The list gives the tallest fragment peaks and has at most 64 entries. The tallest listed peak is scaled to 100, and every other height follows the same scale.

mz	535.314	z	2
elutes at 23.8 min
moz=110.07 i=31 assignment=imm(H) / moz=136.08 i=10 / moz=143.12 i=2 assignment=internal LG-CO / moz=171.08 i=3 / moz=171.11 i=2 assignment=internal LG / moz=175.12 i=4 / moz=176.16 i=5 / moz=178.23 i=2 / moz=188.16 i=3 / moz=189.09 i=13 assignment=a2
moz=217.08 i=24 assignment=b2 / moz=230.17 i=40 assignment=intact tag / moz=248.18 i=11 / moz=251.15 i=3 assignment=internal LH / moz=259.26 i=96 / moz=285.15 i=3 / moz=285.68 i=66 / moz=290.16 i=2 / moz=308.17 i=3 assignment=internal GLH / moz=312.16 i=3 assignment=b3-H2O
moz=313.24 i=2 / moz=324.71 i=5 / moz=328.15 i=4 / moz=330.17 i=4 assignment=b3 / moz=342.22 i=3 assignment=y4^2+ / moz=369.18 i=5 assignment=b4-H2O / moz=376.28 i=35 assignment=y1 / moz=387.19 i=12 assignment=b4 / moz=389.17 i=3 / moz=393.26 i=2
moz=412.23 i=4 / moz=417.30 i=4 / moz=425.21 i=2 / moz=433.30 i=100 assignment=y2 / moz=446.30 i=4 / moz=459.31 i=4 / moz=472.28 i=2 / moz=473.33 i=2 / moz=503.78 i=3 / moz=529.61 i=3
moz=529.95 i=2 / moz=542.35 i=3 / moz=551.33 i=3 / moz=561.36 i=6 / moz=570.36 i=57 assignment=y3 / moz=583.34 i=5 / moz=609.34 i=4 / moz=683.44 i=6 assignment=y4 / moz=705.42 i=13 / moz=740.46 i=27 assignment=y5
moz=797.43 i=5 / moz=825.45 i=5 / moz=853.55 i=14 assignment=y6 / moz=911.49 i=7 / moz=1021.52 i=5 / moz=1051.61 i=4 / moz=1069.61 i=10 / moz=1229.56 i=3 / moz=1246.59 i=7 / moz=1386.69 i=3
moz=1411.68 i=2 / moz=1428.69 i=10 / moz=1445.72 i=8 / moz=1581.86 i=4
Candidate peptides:
1. SELGLHGK(tmt) | very high, 99%
Calculated monoisotopic mass: 1068.6130 Da
Share of listed intensity explained: 52%
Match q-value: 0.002
Organism: Bacillus subtilis
Neutral mass: 1068.613 Da

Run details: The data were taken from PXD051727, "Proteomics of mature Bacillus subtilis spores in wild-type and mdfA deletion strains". The sample was taken from Bacillus subtilis PY79. Digestion protease: trypsin. These spectra were measured on Orbitrap Fusion.